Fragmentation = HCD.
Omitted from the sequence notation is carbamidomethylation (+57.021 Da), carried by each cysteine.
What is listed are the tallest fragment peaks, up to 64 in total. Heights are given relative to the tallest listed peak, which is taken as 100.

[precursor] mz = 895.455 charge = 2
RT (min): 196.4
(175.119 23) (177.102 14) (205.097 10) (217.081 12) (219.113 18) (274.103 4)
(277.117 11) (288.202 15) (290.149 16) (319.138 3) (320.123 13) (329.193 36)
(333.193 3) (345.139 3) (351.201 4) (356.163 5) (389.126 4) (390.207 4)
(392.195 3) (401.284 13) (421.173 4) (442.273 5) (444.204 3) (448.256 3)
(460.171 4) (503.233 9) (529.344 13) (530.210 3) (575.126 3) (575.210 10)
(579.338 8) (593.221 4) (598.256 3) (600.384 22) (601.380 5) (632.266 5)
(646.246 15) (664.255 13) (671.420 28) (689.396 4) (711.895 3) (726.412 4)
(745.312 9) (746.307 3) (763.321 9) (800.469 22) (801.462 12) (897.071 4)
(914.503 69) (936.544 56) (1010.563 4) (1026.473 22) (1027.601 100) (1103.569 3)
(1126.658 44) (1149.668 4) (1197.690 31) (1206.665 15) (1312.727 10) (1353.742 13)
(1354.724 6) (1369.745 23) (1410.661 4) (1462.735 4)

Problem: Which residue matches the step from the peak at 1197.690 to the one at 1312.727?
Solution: Observed 115.037, residue mass 115.027, matched to aspartate (D).

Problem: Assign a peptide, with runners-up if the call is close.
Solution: GFDTGDAVLNEAAQILR (very high, 99%)

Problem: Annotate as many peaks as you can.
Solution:
175.119,y1
177.102,a2
205.097,b2
217.081,internal DT
274.103,internal DTG
288.202,y2
320.123,b3
345.139,internal TGDA
401.284,y3
421.173,b4
529.344,y4
575.210,b6-H2O
593.221,b6
600.384,y5
646.246,b7-H2O
664.255,b7
671.420,y6
745.312,b8-H2O
763.321,b8
800.469,y7
914.503,y8
1010.563,y9-NH3
1027.601,y9
1126.658,y10
1197.690,y11
1312.727,y12
1369.745,y13

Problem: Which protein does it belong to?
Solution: RNA transcription, translation and transport factor protein (RTRAF, Q9Y224), residues 189 to 205.

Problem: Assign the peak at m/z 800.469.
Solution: The identity of the m/z 800.469 peak is y7: the last 7 residues (EAAQILR), charge 1+.

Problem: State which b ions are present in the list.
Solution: b2, b3, b4, b6, b7 and b8.

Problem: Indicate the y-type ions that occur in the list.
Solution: y1, y2, y3, y4, y5, y6, y7, y8, y9, y10, y11, y12 and y13.